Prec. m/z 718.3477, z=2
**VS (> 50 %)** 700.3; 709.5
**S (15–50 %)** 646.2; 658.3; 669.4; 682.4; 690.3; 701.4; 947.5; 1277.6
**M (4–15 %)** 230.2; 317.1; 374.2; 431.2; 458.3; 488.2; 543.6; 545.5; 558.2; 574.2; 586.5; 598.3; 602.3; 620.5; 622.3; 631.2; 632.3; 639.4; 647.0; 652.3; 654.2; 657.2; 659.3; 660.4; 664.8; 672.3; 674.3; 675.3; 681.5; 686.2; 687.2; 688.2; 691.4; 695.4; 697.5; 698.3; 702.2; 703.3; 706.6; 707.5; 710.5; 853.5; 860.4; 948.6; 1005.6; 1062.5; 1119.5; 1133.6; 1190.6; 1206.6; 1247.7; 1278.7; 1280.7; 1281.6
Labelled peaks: 1005.6 y12 | 1062.5 y13 | 1119.5 y14 | 317.1 b1 | 374.2 b2 | 431.2 b3 | 488.2 b4 | 545.5 b5 | 602.3 b6 | 860.4 b10 | 947.5 b11 | 1133.6 b12 | 1190.6 b13 | 1247.7 b14 | 646.2 y6-NH3 | 703.3 y7-NH3 | 698.3 b8-H2O | 574.2 a6 | 709.5 precursor-H2O^2
Peptide candidates:
#1 [TMT6plex]-SGGGGGGGGSSWGGR[Methyl] (85%)
Mods: a TMT 6/10/11-plex tag on the N-terminus and methylation on R15
Precursor mass error: +0.4 ppm
Backbone bonds with an ion: 11 of 14

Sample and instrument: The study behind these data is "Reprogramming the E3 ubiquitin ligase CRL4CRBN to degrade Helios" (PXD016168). The sample was sourced from Homo sapiens. Conditions of this sample: run type: fraction series; strain: Jurkat; material: cells; health: T-cell acute lymphoblastic leukemia cell line; time: 4 hours; tmt channels: vehicle (DMSO) x3, ALV1 1 µM, ALV2 1 µM; fraction: 14. Peptides were produced with trypsin as the protease. Which instrument and fragmentation? Orbitrap Fusion Lumos and CID. Fragment tolerance: 0.5 m/z.